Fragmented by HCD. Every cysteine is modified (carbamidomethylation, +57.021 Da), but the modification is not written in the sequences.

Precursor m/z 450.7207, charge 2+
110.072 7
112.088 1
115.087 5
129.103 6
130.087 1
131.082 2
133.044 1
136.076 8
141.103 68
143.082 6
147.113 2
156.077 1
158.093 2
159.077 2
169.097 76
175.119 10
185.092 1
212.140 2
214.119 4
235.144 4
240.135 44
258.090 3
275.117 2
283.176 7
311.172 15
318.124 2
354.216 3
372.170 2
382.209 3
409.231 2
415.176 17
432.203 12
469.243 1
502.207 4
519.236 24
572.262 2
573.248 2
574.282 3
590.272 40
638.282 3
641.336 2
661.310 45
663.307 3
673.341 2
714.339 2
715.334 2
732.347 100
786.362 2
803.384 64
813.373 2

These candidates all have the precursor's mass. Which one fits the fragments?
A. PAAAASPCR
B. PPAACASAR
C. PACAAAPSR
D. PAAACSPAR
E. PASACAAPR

A
Matching b and y ions: 12 for A, 2 for B, 4 for C, 8 for D and 5 for E.

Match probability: 0.99
Fragment assignments:
175.119,y1
432.203,y3
519.236,y4
590.272,y5
661.310,y6
732.347,y7
803.384,y8
169.097,b2
240.135,b3
311.172,b4
382.209,b5
469.243,b6
158.093,y1-NH3
318.124,y2-NH3
415.176,y3-NH3
502.207,y4-NH3
572.262,y5-H2O
573.248,y5-NH3
714.339,y7-H2O
786.362,y8-NH3
141.103,a2
212.140,a3
283.176,a4
354.216,a5
115.087,internal-AA-CO
131.082,internal-AS-CO
143.082,internal-AA
159.077,internal-AS
185.092,internal-SP
214.119,internal-AAA
258.090,internal-PC
112.088,imm. R-NH3
133.044,imm. C(cam)